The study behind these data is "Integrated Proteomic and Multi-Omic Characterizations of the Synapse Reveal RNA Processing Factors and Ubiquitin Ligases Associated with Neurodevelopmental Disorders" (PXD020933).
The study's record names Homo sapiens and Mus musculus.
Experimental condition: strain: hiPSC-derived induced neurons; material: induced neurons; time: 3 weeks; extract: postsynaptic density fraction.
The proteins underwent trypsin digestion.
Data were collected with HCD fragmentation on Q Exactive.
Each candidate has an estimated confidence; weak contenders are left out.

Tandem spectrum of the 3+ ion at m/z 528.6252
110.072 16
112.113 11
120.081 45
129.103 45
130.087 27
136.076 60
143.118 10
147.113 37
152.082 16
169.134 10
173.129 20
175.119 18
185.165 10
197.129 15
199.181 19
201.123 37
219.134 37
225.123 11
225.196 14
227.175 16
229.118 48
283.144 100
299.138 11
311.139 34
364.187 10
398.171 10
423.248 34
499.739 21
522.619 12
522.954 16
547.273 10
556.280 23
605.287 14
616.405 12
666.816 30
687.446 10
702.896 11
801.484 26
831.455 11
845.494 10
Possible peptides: no reliable match
Precursor neutral mass: 1582.854 Da